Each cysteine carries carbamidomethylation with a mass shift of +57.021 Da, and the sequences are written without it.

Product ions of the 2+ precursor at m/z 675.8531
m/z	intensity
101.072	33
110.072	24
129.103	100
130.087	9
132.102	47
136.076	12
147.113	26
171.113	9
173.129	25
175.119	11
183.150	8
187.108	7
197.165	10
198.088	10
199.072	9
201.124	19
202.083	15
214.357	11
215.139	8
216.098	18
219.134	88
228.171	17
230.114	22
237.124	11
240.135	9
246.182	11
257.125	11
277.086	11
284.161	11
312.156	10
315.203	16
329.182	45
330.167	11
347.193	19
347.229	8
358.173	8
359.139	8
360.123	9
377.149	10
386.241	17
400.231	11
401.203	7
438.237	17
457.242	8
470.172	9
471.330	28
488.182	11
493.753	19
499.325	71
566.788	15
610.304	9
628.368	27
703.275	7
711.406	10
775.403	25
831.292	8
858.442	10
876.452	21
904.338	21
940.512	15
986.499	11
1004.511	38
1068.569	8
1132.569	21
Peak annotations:
ion	m/z
y(1) +L	132.102
y(2) +S	219.134
y(3) +Q	347.193
b(2) +KV	228.171
b(3) +S	315.203
b(4) +A	386.241
b(5) +I	499.325
b(6) +E	628.368
b(7) +M[+15.9949]	775.403
b(8) +T	876.452
b(9) +Q	1004.511
b(10) +Q	1132.569
b(10)++	566.788
b(11)++ +S	610.304
y(2)-H2O	201.124
y(3)-H2O	329.182
y(3)-NH3	330.167
y(4)-H2O	457.242
b(7)-CH4SO	711.406
b(8)-H2O	858.442
b(9)-CH4SO	940.512
b(9)-H2O	986.499
b(9)-H2O++	493.753
b(10)-CH4SO	1068.569
a(5)	471.330
int(VS)	187.108
int(QS-H2O)	198.088
int(QS)	216.098
int(TQ)	230.114
int(QQ)	257.125
int(EM[+15.9949])	277.086
int(TQQ)	358.173
int(M[+15.9949]TQ-H2O)	359.139
int(M[+15.9949]TQ)	377.149
int(SAIE)	401.203
Imm-Q	101.072
Shortlist:
1. KVSAIEM[+15.9949]TQQSL 0.99
Modifications: oxidation on M7; Formula: C56H99N15O21S; Monoisotopic mass: 1349.6861 Da; Error: +4.1 ppm; Bond coverage: 10 of 11; Measured neutral mass: 1349.692 Da; Specificity: one end was not made by the enzyme

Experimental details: The sample material stems from Legionella pneumophila. Proteolytic enzyme: trypsin. Acquisition details: instrument Q Exactive, fragmentation HCD.